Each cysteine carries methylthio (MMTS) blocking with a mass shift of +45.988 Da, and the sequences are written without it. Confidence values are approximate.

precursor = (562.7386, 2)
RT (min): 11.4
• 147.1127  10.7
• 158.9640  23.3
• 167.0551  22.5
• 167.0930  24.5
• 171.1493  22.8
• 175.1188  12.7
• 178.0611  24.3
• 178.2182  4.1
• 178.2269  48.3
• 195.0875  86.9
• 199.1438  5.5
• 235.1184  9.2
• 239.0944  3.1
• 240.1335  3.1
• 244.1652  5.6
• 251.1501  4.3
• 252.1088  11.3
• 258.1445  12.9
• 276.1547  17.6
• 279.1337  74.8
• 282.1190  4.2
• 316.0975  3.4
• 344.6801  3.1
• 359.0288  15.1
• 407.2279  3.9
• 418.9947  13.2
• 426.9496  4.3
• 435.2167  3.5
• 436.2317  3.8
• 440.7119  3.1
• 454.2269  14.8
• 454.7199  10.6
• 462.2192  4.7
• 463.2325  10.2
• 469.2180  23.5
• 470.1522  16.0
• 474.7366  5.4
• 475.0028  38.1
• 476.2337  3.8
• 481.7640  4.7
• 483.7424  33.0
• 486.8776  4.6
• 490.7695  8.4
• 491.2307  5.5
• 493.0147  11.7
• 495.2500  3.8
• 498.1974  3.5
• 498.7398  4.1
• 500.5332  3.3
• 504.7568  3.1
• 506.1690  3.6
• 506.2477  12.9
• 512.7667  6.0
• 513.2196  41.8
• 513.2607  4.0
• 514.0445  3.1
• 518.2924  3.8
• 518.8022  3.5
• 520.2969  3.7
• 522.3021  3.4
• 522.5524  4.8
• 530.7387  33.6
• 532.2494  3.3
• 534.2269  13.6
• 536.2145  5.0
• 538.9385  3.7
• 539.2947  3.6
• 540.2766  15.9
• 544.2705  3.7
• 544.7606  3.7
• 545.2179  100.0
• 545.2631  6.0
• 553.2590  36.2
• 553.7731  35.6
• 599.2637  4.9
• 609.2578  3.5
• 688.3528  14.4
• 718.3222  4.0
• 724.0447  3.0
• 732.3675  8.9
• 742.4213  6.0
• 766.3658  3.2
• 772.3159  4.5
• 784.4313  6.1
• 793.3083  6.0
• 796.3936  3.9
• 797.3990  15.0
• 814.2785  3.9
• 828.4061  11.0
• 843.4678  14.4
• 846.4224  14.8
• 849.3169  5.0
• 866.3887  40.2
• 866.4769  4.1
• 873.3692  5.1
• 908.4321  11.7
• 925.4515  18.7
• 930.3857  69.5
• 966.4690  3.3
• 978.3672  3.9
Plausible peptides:
* GHGTYM(+15.99)GEEK - firm, 99%
Theoretical neutral mass: 1123.4604 Da
Share of listed intensity explained: 26%
Bond coverage: 8 of 9
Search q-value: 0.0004
From protein: Exosome complex component RRP4 (Exosc2, Q8VBV3)
Location: 42-51
Organism: Mus musculus
Neutral mass: 1123.463 Da
What each peak is:
147.1127,y1+
167.0930,a2+
195.0875,b2+
252.1088,b3+
258.1445,y2-H2O+
276.1547,y2+
462.2192,y4+
530.7387,p-CH4SO++
534.2269,y9++
609.2578,y5+
772.3159,y6+
849.3169,b8+
866.3887,y8-CH4SO+
873.3692,y7+
930.3857,y8+
978.3672,b9+

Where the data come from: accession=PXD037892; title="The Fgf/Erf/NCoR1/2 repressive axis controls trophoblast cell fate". The sample originates from Mus musculus. The enzyme used for digestion was trypsin. Method used for fragmentation: HCD.